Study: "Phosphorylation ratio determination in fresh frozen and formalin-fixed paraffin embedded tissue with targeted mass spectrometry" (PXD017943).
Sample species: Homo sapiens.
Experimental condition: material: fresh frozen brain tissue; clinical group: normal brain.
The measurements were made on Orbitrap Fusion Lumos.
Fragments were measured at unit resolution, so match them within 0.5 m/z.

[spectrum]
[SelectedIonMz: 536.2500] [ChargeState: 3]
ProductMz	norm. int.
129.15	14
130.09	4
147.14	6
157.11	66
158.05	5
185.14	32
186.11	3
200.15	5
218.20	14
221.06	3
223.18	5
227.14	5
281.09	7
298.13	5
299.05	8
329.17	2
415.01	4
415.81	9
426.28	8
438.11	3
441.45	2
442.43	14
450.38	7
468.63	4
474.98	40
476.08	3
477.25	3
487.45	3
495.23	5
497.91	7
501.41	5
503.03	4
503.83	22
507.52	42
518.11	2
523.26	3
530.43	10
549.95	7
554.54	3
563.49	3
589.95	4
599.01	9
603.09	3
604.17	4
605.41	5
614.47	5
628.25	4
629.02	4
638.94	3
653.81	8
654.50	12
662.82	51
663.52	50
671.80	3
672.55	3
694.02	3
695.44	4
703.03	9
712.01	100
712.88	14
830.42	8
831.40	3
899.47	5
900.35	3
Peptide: SPPEAKS(ph)PEKEEAK
Est. probability: 99%
Theoretical neutral mass: 1605.7287 Da
Precursor error: -0.3 ppm
Explained intensity: 70%
Bond coverage: 8 of 13
Source protein: Neurofilament heavy polypeptide (NEFH, P12036)
Protein positions: 560-573
Taxon: Homo sapiens
Interpreted peaks: y1-18 at 129.15, y1 at 147.14, a2 at 157.11, b2 at 185.14, y2 at 218.20, y3-18 at 329.17, y7(2+) at 415.81, y12-98(3+) or y11(3+) at 442.43, y8-98(2+) at 450.38, y12(3+) or y13-98(3+) at 474.98, prec-98(3+) at 503.83, y13(3+) at 507.52, prec-18(3+) at 530.43, y10-98(2+) at 549.95, y9(2+) at 563.49, y10(2+) at 599.01, y11-98(2+) at 614.47, y11-18(2+) at 654.50, y11(2+) at 663.52, b12(2+) at 695.44, y12-18(2+) at 703.03, y12(2+) at 712.01, y7 at 830.42, y7 iso1 at 831.40, y8-98 at 899.47, y8-98 iso1 at 900.35